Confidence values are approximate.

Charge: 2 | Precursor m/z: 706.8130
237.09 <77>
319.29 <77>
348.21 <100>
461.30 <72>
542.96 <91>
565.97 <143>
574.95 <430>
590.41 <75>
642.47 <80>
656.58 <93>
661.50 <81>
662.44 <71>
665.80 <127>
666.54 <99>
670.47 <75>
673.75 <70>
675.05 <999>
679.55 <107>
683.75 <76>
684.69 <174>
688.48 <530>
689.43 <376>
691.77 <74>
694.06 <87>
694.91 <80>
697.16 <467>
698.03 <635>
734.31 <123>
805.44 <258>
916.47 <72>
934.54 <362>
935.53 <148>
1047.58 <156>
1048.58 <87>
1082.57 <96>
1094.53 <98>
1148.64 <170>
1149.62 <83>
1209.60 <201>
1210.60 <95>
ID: TYTIEAM[+15.9949]MHDGK
Assignment confidence: 55%
Alternative assignments: TYTIEAMM[+15.9949]HDGK - 40%
The site of the modification is ambiguous.
Protein: Proline--tRNA ligase 2 (proS2, Q18CD7) | Protein's organism: Clostridioides difficile | Precursor neutral mass: 1411.611 Da
Peaks accounted for, assuming the first: a2 at 237.09; y3 at 319.29; b3-H2O at 348.21; b4-H2O at 461.30; y10-H2O++ at 565.97; y10++ at 574.95; b5-H2O at 590.41; y11++ at 656.58; b6-H2O at 661.50; b6 at 679.55; prec-H2O++ at 698.03; y6 at 734.31; y7 at 805.44; y8-H2O at 916.47; y8 at 934.54; y8 13C at 935.53; y9 at 1047.58; y9 13C at 1048.58; b9 at 1094.53; y10 at 1148.64; y10 13C at 1149.62; b10 at 1209.60; b10 13C at 1210.60

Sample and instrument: Source species: Clostridioides difficile 630. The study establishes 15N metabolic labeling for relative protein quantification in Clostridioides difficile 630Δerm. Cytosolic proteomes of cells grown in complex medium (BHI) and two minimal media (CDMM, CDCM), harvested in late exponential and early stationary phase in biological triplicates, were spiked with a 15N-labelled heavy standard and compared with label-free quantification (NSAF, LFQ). Sample conditions: strain: 630Δerm; material: cells; extract: cytosolic protein fraction; medium: brain heart infusion (BHI) complex medium; time: late exponential phase; internal standard: 15N-labelled cells grown on 15N-CDCM. The peptides come from proteins digested with trypsin. Instrument: LTQ Orbitrap Velos; fragmentation: CID. MS2 resolution: low (0.5 m/z tolerance).